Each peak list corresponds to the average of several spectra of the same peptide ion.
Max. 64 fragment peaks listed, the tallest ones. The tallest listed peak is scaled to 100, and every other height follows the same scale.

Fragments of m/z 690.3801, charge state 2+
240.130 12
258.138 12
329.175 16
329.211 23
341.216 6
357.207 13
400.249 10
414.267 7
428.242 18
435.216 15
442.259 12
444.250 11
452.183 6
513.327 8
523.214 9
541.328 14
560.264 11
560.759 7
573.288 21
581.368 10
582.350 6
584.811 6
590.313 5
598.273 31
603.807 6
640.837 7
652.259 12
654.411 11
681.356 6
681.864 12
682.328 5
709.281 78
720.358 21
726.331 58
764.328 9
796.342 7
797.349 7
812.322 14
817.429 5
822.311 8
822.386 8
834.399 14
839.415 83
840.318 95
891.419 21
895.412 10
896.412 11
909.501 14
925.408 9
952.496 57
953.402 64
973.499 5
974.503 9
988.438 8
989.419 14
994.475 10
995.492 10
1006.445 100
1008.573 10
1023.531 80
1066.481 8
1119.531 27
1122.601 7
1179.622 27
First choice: VTGVAILQYSNSK
How sure: 0.99
PTMs: none
Calculated mass: 1378.7456 Da
Intensity explained: 42%
Cleavages seen: 9 of 12
Residues whose order the peaks leave open: S10-K13
Marked peaks: b(3)-H2O = 240.130, b(3) = 258.138, internal TGVA = 329.175, a(4) = 329.211, internal GVAI = 341.216, b(4) = 357.207, a(5) = 400.249, b(5) = 428.242, y(4) = 435.216, a(6) = 513.327, b(6) = 541.328, y(11)++ = 590.313, y(5) = 598.273, y(12)++ = 640.837, b(7) = 654.411, precursor-NH3++ = 681.864, y(6) = 726.331, y(7)-NH3 = 822.386, y(7) = 839.415, y(8) = 952.496, y(9) = 1023.531, y(10) = 1122.601, y(11) = 1179.622

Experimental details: The sample analysed here came from Zea mays. Peptide fragmentation: CID.